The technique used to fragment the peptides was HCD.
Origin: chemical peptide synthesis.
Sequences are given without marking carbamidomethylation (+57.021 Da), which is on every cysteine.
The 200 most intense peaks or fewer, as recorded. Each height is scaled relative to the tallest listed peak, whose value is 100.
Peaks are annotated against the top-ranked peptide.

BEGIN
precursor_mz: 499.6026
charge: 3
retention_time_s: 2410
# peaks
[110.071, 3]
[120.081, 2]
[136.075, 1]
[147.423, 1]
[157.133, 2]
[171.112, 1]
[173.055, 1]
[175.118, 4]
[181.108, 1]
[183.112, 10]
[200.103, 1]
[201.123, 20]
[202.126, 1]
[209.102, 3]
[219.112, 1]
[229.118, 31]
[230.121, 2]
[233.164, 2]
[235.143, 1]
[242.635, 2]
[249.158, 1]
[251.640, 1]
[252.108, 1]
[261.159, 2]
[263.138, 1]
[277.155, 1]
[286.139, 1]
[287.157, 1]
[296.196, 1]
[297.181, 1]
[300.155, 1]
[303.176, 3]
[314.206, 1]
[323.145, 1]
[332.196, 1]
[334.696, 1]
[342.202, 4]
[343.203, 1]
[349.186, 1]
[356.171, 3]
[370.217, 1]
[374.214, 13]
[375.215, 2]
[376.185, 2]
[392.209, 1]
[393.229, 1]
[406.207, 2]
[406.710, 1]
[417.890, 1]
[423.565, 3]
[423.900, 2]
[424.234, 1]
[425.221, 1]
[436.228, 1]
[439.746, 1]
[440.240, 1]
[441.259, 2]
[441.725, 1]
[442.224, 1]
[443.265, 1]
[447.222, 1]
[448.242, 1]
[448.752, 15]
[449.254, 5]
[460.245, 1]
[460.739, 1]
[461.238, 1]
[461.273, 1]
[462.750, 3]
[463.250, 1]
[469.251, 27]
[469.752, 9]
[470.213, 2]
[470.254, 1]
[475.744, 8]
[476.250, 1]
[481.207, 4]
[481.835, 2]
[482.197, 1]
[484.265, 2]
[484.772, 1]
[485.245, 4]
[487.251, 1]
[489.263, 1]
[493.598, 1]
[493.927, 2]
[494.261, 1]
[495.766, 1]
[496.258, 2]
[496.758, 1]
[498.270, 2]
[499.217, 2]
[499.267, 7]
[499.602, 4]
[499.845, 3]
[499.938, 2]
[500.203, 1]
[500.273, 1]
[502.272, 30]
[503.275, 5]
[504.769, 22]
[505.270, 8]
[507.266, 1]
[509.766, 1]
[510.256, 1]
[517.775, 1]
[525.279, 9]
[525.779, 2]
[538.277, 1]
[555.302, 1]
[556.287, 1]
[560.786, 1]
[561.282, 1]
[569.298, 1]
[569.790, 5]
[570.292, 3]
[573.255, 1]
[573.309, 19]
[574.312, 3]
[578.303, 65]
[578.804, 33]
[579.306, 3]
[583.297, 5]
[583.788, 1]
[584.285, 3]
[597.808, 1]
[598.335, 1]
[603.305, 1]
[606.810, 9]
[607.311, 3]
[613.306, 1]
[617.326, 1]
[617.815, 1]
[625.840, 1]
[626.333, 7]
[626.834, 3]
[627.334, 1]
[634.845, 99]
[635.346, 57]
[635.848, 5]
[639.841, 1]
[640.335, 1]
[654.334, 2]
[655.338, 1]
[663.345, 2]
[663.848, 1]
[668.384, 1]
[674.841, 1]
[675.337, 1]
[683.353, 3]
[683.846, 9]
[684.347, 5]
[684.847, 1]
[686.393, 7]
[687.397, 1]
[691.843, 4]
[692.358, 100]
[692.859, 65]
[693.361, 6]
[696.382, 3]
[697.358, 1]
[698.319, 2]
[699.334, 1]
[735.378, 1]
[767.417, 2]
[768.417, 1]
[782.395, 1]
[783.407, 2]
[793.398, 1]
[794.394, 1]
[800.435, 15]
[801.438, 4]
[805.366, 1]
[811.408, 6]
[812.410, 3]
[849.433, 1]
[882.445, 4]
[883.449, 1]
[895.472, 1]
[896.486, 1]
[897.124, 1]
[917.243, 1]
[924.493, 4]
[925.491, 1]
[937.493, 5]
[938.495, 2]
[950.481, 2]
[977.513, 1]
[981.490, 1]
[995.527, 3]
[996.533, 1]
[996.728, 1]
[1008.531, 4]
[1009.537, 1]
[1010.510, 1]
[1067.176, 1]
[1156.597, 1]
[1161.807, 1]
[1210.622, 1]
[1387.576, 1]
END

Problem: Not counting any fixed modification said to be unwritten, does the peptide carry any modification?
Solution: Nope.

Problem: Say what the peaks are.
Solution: 175.12 y1 +R | 303.18 y2 +Q | 374.21 y3 +A | 502.27 y4 +Q | 251.64 y4 2+ | 573.31 y5 +A | 287.16 y5 2+ | 686.39 y6 +L | 800.44 y7 +N | 937.49 y8 +H | 469.25 y8 2+ | 1008.53 y9 +A | 504.77 y9 2+ | 578.30 y10 2+ +F | 634.85 y11 2+ +I | 423.57 y11 3+ | 692.36 y12 2+ +D | 229.12 b2 +LD | 342.20 b3 +I | 697.36 b6 +FAH | 349.19 b6 2+ | 811.41 b7 +N | 406.21 b7 2+ | 924.49 b8 +L | 462.75 b8 2+ | 995.53 b9 +A | 484.27 y4-H2O | 485.25 y4-NH3 | 556.29 y5-NH3 | 783.41 y7-NH3 | 392.21 y7-NH3 2+ | 460.74 y8-NH3 2+ | 496.26 y9-NH3 2+ | 569.79 y10-NH3 2+ | 626.33 y11-NH3 2+ | 683.35 y12-H2O 2+ | 683.85 y12-NH3 2+ | 793.40 b7-H2O | 977.51 b9-H2O | 201.12 a2 | 314.21 a3 | 493.60 precursor-H2O 3+ | 493.93 precursor-NH3 3+ | 499.60 precursor 3+ | 181.11 int AH-CO | 200.10 int AQ | 209.10 int AH | 219.11 int FA | 233.16 int IF-CO | 252.11 int HN | 261.16 int IF | 323.15 int AHN | 332.20 int IFA | 356.17 int FAH | 376.19 int DIF | 436.23 int AHNL | 447.22 int DIFA | 470.21 int FAHN | 110.07 imm(H) | 120.08 imm(F) | 202.13 a2 13C | 230.12 b2 13C | 343.20 b3 13C | 375.22 y3 13C | 406.71 b7 2+ 13C | 423.90 y11 3+ 13C | 424.23 y11 3+ 13C2 | 461.24 y8-NH3 2+ 13C | 463.25 b8 2+ 13C | 469.75 y8 2+ 13C | 470.25 y8 2+ 13C2 | 494.26 precursor-NH3 3+ 13C | 496.76 y9-NH3 2+ 13C | 499.94 precursor 3+ 13C | 500.27 precursor 3+ 13C2 | 503.28 y4 13C | 505.27 y9 2+ 13C | 570.29 y10-NH3 2+ 13C | 574.31 y5 13C | 578.80 y10 2+ 13C | 579.31 y10 2+ 13C2 | 626.83 y11-NH3 2+ 13C | 627.33 y11-NH3 2+ 13C2 | 635.35 y11 2+ 13C | 635.85 y11 2+ 13C2 | 684.35 y12-NH3 2+ 13C | 684.85 y12-NH3 2+ 13C2 | 687.40 y6 13C | 692.86 y12 2+ 13C | 693.36 y12 2+ 13C2 | 794.39 b7-H2O 13C | 801.44 y7 13C | 812.41 b7 13C | 925.49 b8 13C | 938.50 y8 13C | 996.53 b9 13C | 1009.54 y9 13C

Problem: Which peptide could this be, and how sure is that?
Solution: LDIFAHNLAQAQR (0.99)